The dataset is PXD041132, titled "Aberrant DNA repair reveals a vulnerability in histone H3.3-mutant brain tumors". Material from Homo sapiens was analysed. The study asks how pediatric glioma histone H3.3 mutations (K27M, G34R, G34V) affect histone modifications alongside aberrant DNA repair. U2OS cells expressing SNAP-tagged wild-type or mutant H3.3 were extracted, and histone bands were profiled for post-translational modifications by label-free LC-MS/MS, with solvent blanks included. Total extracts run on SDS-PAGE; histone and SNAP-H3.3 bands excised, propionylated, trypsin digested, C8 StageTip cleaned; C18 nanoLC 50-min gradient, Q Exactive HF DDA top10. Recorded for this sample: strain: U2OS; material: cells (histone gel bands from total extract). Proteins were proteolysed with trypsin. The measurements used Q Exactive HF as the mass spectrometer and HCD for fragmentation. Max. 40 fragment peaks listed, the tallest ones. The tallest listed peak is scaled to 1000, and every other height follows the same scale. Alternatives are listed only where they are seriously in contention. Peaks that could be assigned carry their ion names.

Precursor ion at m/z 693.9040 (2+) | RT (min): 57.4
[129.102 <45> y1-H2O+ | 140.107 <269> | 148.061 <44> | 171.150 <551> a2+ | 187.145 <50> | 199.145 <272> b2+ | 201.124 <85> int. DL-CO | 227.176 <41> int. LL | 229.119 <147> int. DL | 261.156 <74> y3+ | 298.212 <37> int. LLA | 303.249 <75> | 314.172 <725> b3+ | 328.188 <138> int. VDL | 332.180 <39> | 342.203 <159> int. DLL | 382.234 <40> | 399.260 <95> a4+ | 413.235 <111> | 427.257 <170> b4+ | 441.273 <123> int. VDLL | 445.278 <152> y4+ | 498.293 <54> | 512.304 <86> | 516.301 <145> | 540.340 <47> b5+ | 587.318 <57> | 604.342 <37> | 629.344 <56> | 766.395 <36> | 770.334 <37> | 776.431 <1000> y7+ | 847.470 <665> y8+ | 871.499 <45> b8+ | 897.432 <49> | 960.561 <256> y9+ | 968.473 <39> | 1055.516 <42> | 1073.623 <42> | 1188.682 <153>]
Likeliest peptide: VVDLLAPYAK(prop)GGK [90%]
Modifications: propionylation on K10 | Chemical formula: C65H107N15O18 | Share of listed intensity explained: 77% | Bond coverage: 8 of 12 | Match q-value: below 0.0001 | Protein match: ATP synthase F(1) complex subunit beta, mitochondrial (ATP5F1B, P06576) | Protein positions: 189-201 | Species: Homo sapiens | Order not fixed by the main ion series: P7-Y8, G11-K13